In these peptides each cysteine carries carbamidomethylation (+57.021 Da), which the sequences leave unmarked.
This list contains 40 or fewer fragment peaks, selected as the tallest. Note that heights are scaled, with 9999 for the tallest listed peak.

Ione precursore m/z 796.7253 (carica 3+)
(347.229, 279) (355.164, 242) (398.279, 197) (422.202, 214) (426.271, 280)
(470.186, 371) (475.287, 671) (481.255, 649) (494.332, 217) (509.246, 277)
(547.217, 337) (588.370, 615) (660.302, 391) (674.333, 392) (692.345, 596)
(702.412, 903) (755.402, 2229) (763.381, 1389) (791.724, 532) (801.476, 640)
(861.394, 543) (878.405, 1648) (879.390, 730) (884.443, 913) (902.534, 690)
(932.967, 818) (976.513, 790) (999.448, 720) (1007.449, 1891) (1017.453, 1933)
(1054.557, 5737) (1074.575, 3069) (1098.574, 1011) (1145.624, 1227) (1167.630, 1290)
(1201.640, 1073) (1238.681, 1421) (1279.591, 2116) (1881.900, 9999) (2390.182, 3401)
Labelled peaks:
mz,ion
347.229,y(3)
475.287,y(5)
588.370,y(6)
702.412,y(7)
801.476,y(8)
902.534,y(9)
1074.575,y(11)
1145.624,y(12)
660.302,b(6)
1017.453,b(9)
884.443,y(18)-H2O^2
999.448,b(9)-H2O
355.164,int. PEAG
470.186,int. PEAGD
Peptide: LIDTCGLEDPEAGDTVNLGALSK (prob. 90%)
PTMs: only the fixed ones; Formula: C100H166N26O39S; Mass error: +0.6 ppm; Bonds covered: 10 of 22; Observed mass: 2387.154 Da; Stretches of unproven order: L1-G6, L7-D9, P10-E11, G13-D14, G19-A20, L21-K23

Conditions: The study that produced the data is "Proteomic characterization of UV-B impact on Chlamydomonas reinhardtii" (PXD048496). The sample was prepared from Chlamydomonas reinhardtii. Experimental condition: material: cells, membrane-enriched pellet; treatment: control (UV-B blocked); time: 16 h; medium: High Salt Medium. Peptides were produced with trypsin as the protease. Data were collected on Q Exactive HF.